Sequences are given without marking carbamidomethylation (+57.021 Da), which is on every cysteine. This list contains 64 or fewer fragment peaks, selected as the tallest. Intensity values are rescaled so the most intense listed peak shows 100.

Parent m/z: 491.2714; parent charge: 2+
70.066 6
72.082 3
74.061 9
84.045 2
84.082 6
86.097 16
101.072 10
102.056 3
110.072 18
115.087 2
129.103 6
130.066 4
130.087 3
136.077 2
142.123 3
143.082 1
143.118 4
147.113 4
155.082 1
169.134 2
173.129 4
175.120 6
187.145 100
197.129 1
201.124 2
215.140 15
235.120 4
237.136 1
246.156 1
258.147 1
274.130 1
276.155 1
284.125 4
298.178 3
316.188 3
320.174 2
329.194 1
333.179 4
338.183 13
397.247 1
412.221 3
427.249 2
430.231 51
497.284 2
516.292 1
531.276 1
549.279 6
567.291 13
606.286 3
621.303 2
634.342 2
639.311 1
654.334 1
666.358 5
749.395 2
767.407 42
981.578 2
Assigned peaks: y1+ 147.113; y2+ 276.155; y3+ 333.179; y4+ 430.231; y5+ 567.291; y6+ 666.358; y7+ 767.407; b2+ 215.140; b3+ 316.188; y1-H2O+ 129.103; y1-NH3+ 130.087; y2-H2O+ 258.147; y4-H2O+ 412.221; y5-H2O+ 549.279; y7-H2O+ 749.395; b2-H2O+ 197.129; b3-H2O+ 298.178; b4-H2O+ 397.247; a1+ 74.061; a2+ 187.145; internal-PG 155.082; internal-TV-CO 173.129; internal-TV 201.124; internal-HP 235.120; internal-VH 237.136; internal-PGE 284.125; internal-TVH-H2O 320.174; internal-TVH 338.183; immonium P 70.066; immonium V 72.082; immonium E-H2O 84.045; immonium K-NH3 84.082; immonium L/I 86.097; immonium E 102.056; immonium H 110.072
First choice: TITVHPGEK
Match confidence: very high
Modifications: none
Calculated mass: 980.5291 Da
Mass error: -0.9 ppm
Intensity explained: 86%
Bonds covered: 7 of 8
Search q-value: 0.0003
Order taken from the database: T1-I2

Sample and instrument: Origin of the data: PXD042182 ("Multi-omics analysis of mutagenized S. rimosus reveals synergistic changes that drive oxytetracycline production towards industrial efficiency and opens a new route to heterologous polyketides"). Organism of origin: Streptomyces rimosus subsp. rimosus. The proteins had been digested by trypsin. The instrument used was Q Exactive HF. Charge deconvolution was applied to those fragments whose charge was readable.